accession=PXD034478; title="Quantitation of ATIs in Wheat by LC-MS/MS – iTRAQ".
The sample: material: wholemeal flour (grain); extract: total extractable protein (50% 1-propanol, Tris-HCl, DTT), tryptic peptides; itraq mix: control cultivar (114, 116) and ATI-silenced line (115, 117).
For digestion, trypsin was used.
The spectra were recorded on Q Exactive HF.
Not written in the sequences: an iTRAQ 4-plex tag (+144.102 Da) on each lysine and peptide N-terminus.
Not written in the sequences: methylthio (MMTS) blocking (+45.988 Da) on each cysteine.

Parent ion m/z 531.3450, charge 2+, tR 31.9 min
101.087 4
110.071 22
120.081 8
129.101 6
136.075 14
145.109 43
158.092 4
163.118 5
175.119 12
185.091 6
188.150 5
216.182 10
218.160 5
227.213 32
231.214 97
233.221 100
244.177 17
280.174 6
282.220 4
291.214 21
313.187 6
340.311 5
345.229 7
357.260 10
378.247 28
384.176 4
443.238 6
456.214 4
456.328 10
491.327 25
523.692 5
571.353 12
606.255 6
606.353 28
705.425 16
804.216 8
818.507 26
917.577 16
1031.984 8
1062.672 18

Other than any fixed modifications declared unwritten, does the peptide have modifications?
No, nothing to report.

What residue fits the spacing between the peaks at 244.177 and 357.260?
The difference is 113.083, which corresponds to leucine or isoleucine (L/I), residue mass 113.084.

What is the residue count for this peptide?
It has 7 residues.

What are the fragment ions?
  291.214 y1 +K
  378.247 y2 +S
  491.327 y3 +I
  606.353 y4 +D
  705.425 y5 +V
  818.507 y6 +L
  244.177 b1 +V
  357.260 b2 +L
  456.328 b3 +V
  571.353 b4 +D
  216.182 a1
  145.109 intact tag

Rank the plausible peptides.
VLVDISK (confident)

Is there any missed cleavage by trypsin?
Zero missed sites.

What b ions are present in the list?
b1, b2, b3 and b4.

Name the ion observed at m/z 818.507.
The peak at m/z 818.507 is y6: the last 6 residues (LVDISK), charge 1+.